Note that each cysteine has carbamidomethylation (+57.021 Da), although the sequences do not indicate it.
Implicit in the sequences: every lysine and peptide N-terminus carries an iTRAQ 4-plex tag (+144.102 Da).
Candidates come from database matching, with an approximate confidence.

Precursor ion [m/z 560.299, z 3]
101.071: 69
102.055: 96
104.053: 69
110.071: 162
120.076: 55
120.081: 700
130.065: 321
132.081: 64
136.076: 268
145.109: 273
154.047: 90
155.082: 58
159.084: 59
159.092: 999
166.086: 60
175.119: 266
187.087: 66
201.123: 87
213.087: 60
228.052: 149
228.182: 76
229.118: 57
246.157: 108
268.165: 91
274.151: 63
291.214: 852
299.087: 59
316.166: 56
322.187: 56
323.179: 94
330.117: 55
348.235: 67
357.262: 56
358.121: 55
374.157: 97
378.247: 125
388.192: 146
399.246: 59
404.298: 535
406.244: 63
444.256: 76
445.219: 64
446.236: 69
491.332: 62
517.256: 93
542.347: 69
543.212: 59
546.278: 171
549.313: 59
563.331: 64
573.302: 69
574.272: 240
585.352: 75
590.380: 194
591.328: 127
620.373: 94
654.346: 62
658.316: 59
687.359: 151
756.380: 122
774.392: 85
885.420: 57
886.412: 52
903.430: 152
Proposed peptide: ENWLSEWWLK [very strong, 99%]
Chemical formula: C76[13C]6H115N17[15N]2O19; Share of listed intensity explained: 48%; Bonds covered: 9 of 9; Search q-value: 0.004; From protein: Carnitine O-acetyltransferase (Crat, P47934); Residues: 95-104; Species: Mus musculus; Neutral mass: 1677.875 Da; Residues whose order the peaks leave open: none
Fragment assignments: 291.214: y1+, 404.298: y2+, 590.380: y3+, 274.151: b1+, 388.192: b2+, 574.272: b3+, 687.359: b4+, 774.392: b5+, 903.430: b6+, 756.380: b5-H2O+, 885.420: b6-H2O+, 886.412: b6-NH3+, 246.157: a1+, 546.278: a3+, 201.123: int LS, 102.055: imm. E, 159.092: imm. W, 145.109: intact tag

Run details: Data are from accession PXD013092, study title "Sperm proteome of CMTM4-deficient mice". In terms of species, the sample is from Mus musculus. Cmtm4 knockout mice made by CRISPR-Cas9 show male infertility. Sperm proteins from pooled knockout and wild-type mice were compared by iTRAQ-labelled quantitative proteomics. Experimental condition: material: sperm; itraq mix: Cmtm4 knockout and wild type. Peptides were produced with trypsin as the protease. Spectra from Q Exactive.